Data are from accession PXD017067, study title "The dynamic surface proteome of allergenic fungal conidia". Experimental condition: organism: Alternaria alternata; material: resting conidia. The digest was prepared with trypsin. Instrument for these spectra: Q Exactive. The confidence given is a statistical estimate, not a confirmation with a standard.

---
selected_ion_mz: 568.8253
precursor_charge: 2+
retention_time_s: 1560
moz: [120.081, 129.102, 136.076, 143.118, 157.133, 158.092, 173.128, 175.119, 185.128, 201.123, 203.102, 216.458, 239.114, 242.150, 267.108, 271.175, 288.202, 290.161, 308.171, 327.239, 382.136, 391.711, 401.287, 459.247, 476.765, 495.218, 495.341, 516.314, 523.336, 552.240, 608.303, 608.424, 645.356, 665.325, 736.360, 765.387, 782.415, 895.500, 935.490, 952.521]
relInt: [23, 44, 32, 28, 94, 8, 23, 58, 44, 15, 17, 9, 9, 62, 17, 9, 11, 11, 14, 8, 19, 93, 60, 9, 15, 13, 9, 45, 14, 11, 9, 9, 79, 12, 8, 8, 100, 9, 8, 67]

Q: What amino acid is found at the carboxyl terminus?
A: The residue is arginine (R).

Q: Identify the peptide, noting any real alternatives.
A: AIGIHEDILR (confidence 99%)

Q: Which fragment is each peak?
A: 157.13 is a2, 158.09 is y1-NH3, 175.12 is y1, 185.13 is b2, 239.11 is int(HE-CO), 242.15 is b3, 267.11 is int(HE), 271.18 is y2-NH3, 288.20 is y2, 308.17 is int(GIH), 382.14 is int(HED), 391.71 is y6++, 401.29 is y3, 476.77 is y8++, 495.22 is int(IHED), 516.31 is y4, 645.36 is y5, 736.36 is b7, 765.39 is y6-NH3, 782.42 is y6, 895.50 is y7, 935.49 is y8-NH3, 952.52 is y8

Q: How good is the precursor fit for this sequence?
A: Theoretical m/z = 568.8248, thus error = +1.0 ppm.

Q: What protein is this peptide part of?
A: Nephrocystin 3-like N-terminal domain-containing protein (CC77DRAFT_972484, A0A177D8A3, Alternaria alternata), residues 2150 to 2159; number of other genes with the same peptide: 1.

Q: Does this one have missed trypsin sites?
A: None present.

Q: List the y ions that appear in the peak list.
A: y1, y2, y3, y4, y5, y6, y7 and y8.